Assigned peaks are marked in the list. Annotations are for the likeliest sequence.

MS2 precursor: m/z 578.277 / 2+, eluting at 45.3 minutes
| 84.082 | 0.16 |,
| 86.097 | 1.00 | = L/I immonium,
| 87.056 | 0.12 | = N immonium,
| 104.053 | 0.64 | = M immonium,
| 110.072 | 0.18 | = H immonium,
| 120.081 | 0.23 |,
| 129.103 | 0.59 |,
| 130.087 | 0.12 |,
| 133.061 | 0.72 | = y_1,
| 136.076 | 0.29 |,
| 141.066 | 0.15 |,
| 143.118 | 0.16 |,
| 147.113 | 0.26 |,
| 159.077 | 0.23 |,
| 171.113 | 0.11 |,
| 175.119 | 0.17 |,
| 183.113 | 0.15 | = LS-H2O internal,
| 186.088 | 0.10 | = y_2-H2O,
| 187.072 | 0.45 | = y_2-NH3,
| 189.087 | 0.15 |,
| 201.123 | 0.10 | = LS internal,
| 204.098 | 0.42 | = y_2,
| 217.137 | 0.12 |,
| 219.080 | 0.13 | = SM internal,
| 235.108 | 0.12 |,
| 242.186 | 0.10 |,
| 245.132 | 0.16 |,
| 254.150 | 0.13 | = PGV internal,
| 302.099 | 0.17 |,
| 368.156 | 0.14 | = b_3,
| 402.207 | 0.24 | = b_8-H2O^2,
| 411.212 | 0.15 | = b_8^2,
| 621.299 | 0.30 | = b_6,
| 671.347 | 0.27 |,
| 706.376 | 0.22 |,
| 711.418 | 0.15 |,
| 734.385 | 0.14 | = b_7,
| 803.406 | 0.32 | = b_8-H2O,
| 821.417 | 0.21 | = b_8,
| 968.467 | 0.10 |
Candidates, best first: {"HTEPGVLSMAN": "secure, 99%"}
PTMs: none; Molecular formula: C48H78N14O17S; Share of listed intensity explained: 58%; Bonds covered: 6 of 10; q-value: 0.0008; From protein: Peptidyl-prolyl cis-trans isomerase (Esi_0014_0052, D8LET8); Species: Ectocarpus siliculosus; Observed mass: 1154.539 Da; Order not shown by the fragments: H1-E3, P4-V6

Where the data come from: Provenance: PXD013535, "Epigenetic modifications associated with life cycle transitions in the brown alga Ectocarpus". Source species: Ectocarpus siliculosus. Conditions of this sample: strain: Ec32; material: histones from isolated nuclei; extract: acid-extracted histones, SDS-PAGE gel band, protease digest. Protease used: trypsin. Acquisition: HCD on Q Exactive HF-X.